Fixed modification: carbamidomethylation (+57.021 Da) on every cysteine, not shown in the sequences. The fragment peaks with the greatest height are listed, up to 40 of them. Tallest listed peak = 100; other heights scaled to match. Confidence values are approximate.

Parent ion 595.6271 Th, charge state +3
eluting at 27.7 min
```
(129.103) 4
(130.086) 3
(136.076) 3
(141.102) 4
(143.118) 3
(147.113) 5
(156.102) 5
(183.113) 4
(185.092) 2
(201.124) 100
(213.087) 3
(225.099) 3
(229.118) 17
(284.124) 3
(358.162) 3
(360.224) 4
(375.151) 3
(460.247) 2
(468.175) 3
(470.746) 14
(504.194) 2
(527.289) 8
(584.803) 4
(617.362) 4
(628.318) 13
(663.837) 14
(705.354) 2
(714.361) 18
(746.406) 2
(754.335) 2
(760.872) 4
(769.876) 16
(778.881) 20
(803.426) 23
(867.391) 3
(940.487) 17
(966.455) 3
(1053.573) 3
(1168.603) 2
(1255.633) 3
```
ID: DIETASDIHGESGLGGVK, probability 99%
Theoretical neutral mass: 1783.8588 Da; Mass error: +0.4 ppm; Bonds covered: 12 of 17; Protein match: Ribonucleoside hydrolase (rihB, A0A6L9JLJ7); Residues: 75-92; Organism: Photorhabdus laumondii; Neutral mass: 1783.859 Da
Annotation:
m/z 129.103: y1-H2O
m/z 130.086: y1-NH3
m/z 147.113: y1
m/z 201.124: a2
m/z 229.118: b2
m/z 358.162: b3
m/z 360.224: y4
m/z 375.151: int TASD
m/z 470.746: y10^2+
m/z 527.289: y11^2+
m/z 584.803: y12^2+
m/z 617.362: y7
m/z 628.318: y13^2+
m/z 663.837: y14^2+
m/z 705.354: y15-H2O^2+
m/z 714.361: y15^2+
m/z 746.406: y8
m/z 769.876: y16-H2O^2+
m/z 778.881: y16^2+
m/z 803.426: y9
m/z 940.487: y10
m/z 1053.573: y11
m/z 1168.603: y12
m/z 1255.633: y13

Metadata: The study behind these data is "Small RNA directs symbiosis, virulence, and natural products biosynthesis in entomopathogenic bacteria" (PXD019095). The specimen is from Photorhabdus laumondii. Protease used: trypsin. Recorded on Q Exactive.